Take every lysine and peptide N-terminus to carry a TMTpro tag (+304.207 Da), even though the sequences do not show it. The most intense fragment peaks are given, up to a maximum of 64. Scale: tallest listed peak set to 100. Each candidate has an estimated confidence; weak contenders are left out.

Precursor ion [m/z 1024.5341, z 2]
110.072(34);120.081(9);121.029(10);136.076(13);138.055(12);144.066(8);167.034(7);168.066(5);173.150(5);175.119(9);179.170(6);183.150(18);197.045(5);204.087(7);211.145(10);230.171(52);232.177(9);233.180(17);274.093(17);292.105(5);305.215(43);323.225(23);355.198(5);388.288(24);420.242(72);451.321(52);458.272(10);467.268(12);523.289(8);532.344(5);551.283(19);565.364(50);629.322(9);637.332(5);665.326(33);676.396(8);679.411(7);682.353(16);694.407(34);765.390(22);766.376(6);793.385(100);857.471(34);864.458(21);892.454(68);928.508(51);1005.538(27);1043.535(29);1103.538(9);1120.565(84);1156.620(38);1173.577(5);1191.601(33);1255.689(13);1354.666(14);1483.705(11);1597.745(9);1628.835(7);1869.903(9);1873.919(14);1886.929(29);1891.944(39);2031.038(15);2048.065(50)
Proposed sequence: DMNQVLDAYENK
Match confidence: firm, 99%
Error: -0.2 ppm
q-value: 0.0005
Organism: Homo sapiens
Observed mass: 2047.054 Da
Residues whose order the peaks leave open: none
Ion assignments: 793.385 b4; 1120.565 b7; 420.242 b1; 892.454 b5; 451.321 y1; 928.508 y5; 2048.065 prec; 565.364 y2; 305.215 whole tag; 1156.620 y7; 694.407 y3; 857.471 y4; 665.326 b3; 1191.601 b8; 1043.535 y6; 1005.538 b6; 765.390 a4; 864.458 a5; 551.283 b2; 1354.666 b9; 136.076 imm Y; 1255.689 y8; 1483.705 b10; 1103.538 b7-NH3; 1597.745 b11; 676.396 y3-H2O; 523.289 a2; 1628.835 y11; 637.332 a3

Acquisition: organism=Homo sapiens. The digestion used trypsin. MS used: Q Exactive HF-X. Note that fragments of known charge are reported as if singly charged.